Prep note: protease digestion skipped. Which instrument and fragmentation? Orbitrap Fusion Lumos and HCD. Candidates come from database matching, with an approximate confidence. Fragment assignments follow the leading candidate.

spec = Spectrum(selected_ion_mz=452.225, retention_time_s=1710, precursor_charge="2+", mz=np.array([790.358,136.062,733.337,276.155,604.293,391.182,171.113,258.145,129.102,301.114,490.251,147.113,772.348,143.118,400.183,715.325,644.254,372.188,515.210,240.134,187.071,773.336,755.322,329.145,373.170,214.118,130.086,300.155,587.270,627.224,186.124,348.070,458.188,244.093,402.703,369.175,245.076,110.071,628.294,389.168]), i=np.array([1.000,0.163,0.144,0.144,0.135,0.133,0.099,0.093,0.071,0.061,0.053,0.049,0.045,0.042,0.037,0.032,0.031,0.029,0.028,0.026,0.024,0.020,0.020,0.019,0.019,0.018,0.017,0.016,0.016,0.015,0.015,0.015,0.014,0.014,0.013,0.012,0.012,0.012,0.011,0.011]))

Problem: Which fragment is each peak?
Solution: 147.113 y1 | 276.155 y2 | 391.182 y3 | 490.251 y4 | 604.293 y5 | 733.337 y6 | 790.358 y7 | 171.113 b2 | 300.155 b3 | 628.294 b6 | 129.102 y1-H2O | 130.086 y1-NH3 | 258.145 y2-H2O | 373.170 y3-H2O | 587.270 y5-NH3 | 715.325 y6-H2O | 772.348 y7-H2O | 773.336 y7-NH3 | 143.118 a2 | 186.124 NV-CO internal | 187.071 GE internal | 214.118 NV internal | 244.093 EN internal | 245.076 DE internal | 301.114 GEN internal | 329.145 NVD internal | 400.183 GENV internal | 458.188 ENVD internal

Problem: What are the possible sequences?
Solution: IGENVDEK
Confidence in the match: firm, 99%
Other candidates: -